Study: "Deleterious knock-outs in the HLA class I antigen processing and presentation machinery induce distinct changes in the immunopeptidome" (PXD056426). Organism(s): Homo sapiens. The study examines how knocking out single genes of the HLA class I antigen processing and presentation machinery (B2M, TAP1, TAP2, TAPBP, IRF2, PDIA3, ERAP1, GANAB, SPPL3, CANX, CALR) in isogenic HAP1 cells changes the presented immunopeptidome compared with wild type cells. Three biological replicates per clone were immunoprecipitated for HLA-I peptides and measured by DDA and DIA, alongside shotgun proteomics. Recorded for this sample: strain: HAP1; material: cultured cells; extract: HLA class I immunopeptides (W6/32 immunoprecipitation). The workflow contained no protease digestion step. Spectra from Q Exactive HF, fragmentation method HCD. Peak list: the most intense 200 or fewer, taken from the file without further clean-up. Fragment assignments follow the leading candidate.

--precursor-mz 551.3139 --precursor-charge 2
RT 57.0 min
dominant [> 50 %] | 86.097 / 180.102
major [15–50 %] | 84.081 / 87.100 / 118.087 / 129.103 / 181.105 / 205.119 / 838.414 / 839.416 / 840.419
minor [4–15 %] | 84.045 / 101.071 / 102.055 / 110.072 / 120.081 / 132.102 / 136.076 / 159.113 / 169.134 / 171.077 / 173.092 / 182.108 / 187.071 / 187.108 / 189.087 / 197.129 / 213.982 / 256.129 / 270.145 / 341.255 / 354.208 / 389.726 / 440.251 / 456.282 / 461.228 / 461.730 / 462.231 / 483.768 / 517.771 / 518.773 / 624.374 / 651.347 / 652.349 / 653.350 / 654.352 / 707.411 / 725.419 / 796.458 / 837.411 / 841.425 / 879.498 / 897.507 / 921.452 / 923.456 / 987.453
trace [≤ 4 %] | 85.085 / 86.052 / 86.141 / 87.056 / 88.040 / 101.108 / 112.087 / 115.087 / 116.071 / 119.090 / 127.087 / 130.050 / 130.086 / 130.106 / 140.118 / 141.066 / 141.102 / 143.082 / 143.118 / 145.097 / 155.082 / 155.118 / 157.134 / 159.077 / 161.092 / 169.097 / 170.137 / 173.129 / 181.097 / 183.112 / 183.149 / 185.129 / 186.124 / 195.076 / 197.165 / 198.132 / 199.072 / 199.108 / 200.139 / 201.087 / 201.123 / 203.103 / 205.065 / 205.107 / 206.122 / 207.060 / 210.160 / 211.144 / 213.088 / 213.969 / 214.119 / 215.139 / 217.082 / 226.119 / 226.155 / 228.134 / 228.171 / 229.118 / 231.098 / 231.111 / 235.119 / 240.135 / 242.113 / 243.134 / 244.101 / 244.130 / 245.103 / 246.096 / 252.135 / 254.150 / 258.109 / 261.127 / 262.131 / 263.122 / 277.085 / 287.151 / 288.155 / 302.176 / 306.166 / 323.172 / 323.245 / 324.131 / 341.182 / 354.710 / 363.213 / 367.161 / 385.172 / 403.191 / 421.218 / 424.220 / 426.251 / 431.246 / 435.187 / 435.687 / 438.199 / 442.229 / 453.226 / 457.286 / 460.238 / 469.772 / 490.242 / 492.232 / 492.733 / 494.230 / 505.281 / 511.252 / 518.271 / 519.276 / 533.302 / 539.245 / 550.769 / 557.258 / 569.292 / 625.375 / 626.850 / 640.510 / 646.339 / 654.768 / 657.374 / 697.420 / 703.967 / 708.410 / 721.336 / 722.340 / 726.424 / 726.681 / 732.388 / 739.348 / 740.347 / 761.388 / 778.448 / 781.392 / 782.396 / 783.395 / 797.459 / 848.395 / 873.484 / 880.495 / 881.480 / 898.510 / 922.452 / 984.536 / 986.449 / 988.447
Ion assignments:
ion	m/z
immonium K-17	84.081
immonium K-17 isotope	85.085
immonium L/I	86.097
immonium L/I isotope	87.100
immonium D	88.040
a1	101.108
y1	118.087
y1 isotope	119.090
y2-18	187.108
y2	205.119
y2 isotope	206.122
b2-18	210.160
b2-17	211.144
int. ATA-18	226.119
b2	228.171
int. ATA	244.130
int. PAT-18	252.135
int. PAT	270.145
y3-18	288.155
y3	306.166
b3-18	323.245
int. PATA	341.182
b3	341.255
b7-18(2+)	354.208
b7-18(2+) isotope	354.710
b7(2+)	363.213
int. DPAT	385.172
b8-18(2+)	389.726
b9-18(2+)	440.251
int. PATAT	442.229
b4	456.282
b4 isotope	457.286
y5-18	460.238
b10-18(2+)	483.768
b6	624.374
b6 isotope	625.375
y7	646.339
b7-18	707.411
b7-18 isotope	708.410
b7	725.419
b7 isotope	726.424
b8-18	778.448
b8	796.458
b8 isotope	797.459
b9-18	879.498
b9-18 isotope	880.495
b9	897.507
b9 isotope	898.510
b10	984.536
ID: KVIDPATATSV
Conf.: 99%
Mods: none
Formula: C48H84N12O17
Monoisotopic mass: 1100.6077 Da
Mass error: +5.0 ppm
Cleavages seen: 8 of 10
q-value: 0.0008
Source protein: T-complex protein 1 subunit delta (CCT4, P50991)
Residues: 193-203
Precursor neutral mass: 1100.613 Da
Residues whose order the peaks leave open: K1-V2, P5-A6